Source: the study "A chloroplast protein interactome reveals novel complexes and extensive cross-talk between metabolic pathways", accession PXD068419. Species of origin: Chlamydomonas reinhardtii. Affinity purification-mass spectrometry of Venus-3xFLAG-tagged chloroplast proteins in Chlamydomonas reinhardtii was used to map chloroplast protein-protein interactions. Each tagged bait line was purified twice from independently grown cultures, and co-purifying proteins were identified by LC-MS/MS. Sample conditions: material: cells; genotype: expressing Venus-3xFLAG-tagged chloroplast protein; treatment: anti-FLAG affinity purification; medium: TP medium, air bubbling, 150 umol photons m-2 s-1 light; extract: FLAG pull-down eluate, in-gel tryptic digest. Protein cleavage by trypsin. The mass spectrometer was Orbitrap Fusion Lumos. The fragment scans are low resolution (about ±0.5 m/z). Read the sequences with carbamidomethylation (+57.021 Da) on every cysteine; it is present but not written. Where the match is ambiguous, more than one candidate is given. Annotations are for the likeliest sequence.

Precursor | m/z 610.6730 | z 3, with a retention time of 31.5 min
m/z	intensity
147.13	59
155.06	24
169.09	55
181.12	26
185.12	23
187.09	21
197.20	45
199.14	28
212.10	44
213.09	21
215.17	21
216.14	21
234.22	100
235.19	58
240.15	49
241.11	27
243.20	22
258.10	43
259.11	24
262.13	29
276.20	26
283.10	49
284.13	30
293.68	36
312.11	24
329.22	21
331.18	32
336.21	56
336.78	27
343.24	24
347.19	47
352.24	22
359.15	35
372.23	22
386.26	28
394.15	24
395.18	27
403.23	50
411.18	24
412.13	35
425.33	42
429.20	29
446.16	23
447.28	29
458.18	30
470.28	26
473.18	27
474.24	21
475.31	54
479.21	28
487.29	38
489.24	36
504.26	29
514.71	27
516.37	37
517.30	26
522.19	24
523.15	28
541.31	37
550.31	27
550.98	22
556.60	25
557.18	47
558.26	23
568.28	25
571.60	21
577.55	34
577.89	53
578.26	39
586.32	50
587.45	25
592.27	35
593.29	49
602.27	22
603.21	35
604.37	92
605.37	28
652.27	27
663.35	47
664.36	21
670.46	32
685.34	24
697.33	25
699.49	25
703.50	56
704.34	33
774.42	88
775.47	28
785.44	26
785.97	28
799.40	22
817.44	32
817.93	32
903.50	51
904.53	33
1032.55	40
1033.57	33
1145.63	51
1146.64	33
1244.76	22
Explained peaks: y1 (147.13) | y2 (234.22) | y3 (347.19) | y4 (475.31) | y5 (604.37) | y6 (703.50) | y6++ (352.24) | y7 (774.42) | y8 (903.50) | y9 (1032.55) | y10 (1145.63) | y11 (1244.76) | y15++ (817.44) | y16+++ (577.89) | b2 (197.20) | b5 (458.18) | b6 (586.32) | b6++ (293.68) | b7 (685.34) | b7++ (343.24) | b15++ (799.40) | y3-H2O (329.22) | b6-H2O (568.28) | a2 (169.09) | b6 isotope (587.45) | y5 isotope (605.37) | y6 isotope (704.34) | y7 isotope (775.47) | y8 isotope (904.53) | y9 isotope (1033.57) | y10 isotope (1146.64)
Possible sequences: {"VPGGM[+15.9949]KVIEEAVEKLSK": "high, 99%"}
Modifications: oxidation on M5
Calculated mass: 1828.9968 Da
Precursor error: +0.2 ppm
Matched intensity: 38%
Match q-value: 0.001
Observed mass: 1828.997 Da
Order not fixed by the main ion series: G3-M5